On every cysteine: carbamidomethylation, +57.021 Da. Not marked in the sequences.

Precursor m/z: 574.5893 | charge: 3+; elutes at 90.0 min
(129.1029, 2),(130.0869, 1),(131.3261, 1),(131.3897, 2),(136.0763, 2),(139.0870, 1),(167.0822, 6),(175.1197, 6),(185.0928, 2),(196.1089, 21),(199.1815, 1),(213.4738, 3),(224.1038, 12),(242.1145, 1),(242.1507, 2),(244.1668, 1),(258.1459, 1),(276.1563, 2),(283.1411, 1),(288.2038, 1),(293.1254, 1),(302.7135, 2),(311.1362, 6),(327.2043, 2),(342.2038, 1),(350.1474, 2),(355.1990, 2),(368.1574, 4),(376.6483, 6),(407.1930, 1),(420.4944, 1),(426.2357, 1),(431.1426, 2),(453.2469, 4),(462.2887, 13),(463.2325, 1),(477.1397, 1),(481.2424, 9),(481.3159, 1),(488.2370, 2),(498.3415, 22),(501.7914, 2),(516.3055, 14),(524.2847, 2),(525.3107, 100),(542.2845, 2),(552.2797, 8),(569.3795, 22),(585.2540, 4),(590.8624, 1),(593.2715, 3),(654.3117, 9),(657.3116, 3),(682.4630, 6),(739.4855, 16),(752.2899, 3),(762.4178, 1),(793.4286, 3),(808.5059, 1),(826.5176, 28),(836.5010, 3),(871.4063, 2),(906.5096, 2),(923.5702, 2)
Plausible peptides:
* LLDAEDVDVPS[Phospho]PDEK, probability 90%
Modifications: phosphorylation on S11
Elemental formula: C70H113N16O32P
Theoretical neutral mass: 1720.7444 Da
Intensity explained: 9%
Bonds covered: 7 of 14
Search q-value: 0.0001
Organism: Homo sapiens
Order not fixed by the main ion series: L1-D3, A4-E5, V7-D8, P10-S11, P12-D13, E14-K15
Assignments:
- y1-H2O, 129.1029
- y1-NH3, 130.0869
- a2, 199.1815
- y2-H2O, 258.1459
- y2, 276.1563
- b3, 342.2038
- y6++, 376.6483
- y4, 488.2370
- b5, 542.2845
- y6-H3PO4, 654.3117
- b6, 657.3116
- y6, 752.2899
- b8, 871.4063

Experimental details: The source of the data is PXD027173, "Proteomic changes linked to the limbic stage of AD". In terms of species, the sample is from Homo sapiens. Recorded for this sample: material: brain tissue, perirhinal cortex; clinical group: Alzheimer's disease (Braak stage III-IV); extract: Fe(III)-IMAC phosphopeptide enrichment. Enzyme used for proteolysis: trypsin. The spectra come from Q Exactive HF, and fragmentation was by HCD.